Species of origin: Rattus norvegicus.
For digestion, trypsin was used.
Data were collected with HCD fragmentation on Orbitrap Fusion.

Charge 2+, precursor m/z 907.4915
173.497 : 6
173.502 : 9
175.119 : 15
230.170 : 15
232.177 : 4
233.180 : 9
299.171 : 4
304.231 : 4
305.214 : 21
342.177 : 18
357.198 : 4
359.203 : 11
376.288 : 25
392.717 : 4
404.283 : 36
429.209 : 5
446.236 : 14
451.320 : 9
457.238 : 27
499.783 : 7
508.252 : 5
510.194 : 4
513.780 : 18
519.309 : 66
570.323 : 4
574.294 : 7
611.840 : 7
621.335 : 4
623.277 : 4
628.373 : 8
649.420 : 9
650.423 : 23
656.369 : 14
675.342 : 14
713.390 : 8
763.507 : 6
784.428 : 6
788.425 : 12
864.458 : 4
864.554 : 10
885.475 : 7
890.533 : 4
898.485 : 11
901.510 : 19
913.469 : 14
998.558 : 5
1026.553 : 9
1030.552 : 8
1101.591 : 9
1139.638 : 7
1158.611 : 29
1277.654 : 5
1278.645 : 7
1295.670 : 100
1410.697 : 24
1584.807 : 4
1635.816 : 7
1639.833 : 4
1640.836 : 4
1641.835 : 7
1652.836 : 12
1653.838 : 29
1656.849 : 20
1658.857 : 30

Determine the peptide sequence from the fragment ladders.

The uncharged mass of the precursor at m/z 907.4915 (2+) is 1812.968 Da.

The y-ion series, read from the C-terminus, with a start of 19.018 (water plus a proton):
y1 175.119: +156.101 = R
y3 359.203: +184.084 = a gap that fits P + S (order open)
y4 446.236: +87.033 = S
y5 574.294: +128.058 = Q
y6 675.342: +101.048 = T
y7 788.425: +113.083 = L/I
y8 901.510: +113.085 = L/I
y9 1030.552: +129.042 = E
y10 1101.591: +71.039 = A
y11 1158.611: +57.020 = G
y12 1295.670: +137.059 = H
y13 1410.697: +115.027 = D
Difference between MH+ and the last y ion: 403.28 = V with the terminal +304.21

The b ladder begins at 1.007 (a proton) and is read from the N-terminus:
b1 404.283: +403.276 = V with the terminal +304.21
b2 519.309: +115.026 = D
b3 656.369: +137.060 = H
b4 713.390: +57.021 = G
b5 784.428: +71.038 = A
b6 913.469: +129.041 = E
b7 1026.553: +113.084 = L/I
b8 1139.638: +113.085 = L/I

Together the steps give [+304.2071]-VDHGAELLTQS<184.084>R, with each open stretch written as its mass. Each L may be isoleucine.

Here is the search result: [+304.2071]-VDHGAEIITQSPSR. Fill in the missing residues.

184.084 = PS (calculated 184.085)
The whole peptide comes to 1812.965 Da, against 1812.968 measured.

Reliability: confident
Identified fragments: 175.119 y1; 359.203 y3; 446.236 y4; 574.294 y5; 675.342 y6; 788.425 y7; 901.510 y8; 1030.552 y9; 1101.591 y10; 1158.611 y11; 1295.670 y12; 1410.697 y13; 404.283 b1; 519.309 b2; 656.369 b3; 713.390 b4; 784.428 b5; 913.469 b6; 1026.553 b7; 513.780 b7++; 1139.638 b8; 570.323 b8++; 342.177 y3-NH3; 429.209 y4-NH3; 1277.654 y12-H2O; 1278.645 y12-NH3; 611.840 b9-H2O++; 376.288 a1; 628.373 a3; 885.475 a6; 998.558 a7; 898.485 prec-H2O++; 305.214 tag ion